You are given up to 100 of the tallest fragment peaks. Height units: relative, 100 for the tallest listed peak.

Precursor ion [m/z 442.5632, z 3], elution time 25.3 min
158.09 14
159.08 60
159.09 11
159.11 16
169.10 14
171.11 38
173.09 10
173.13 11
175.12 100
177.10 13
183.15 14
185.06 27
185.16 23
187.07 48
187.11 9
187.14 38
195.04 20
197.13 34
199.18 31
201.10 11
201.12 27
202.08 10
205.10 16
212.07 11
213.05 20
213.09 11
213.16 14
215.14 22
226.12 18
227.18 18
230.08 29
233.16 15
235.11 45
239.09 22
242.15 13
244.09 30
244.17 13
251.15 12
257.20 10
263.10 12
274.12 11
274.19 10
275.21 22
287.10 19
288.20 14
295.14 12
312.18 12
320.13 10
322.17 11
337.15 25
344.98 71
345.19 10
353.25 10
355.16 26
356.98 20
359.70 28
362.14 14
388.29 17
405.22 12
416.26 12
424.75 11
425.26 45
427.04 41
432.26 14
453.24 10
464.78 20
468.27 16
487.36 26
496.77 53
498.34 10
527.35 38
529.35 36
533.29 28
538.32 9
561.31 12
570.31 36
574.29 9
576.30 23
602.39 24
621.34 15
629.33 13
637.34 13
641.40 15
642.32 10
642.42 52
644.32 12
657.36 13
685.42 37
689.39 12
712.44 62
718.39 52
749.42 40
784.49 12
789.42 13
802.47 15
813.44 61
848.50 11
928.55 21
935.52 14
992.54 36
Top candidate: ADFGSVM[+15.9949]DVLKK
Match probability: 99%
Formula: C58H96N14O19S | Calculated monoisotopic mass: 1324.6697 Da | Intensity explained: 23% | Backbone bonds with an ion: 9 of 11 | Precursor neutral mass: 1324.668 Da | Residues whose order the peaks leave open: A1-D2
Peaks accounted for:
- 159.08: a2
- 187.07: b2
- 257.20: y2-H2O
- 275.21: y2
- 388.29: y3
- 424.75: y7++
- 464.78: y9-CH4SO++
- 468.27: y8++
- 487.36: y4
- 496.77: y9++
- 561.31: y10-H2O++
- 570.31: y10++
- 602.39: y5
- 685.42: y6-CH4SO
- 749.42: y6
- 784.49: y7-CH4SO
- 848.50: y7
- 928.55: y9-CH4SO
- 935.52: y8
- 992.54: y9

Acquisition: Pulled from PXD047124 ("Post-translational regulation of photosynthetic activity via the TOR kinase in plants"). The sample was obtained from Nicotiana benthamiana. Conditions of this sample: material: leaf; treatment: biotin labelling; time: 2 h; extract: streptavidin enrichment of biotinylated proteins. Digestion was done with trypsin. Instrument: Q Exactive, HCD.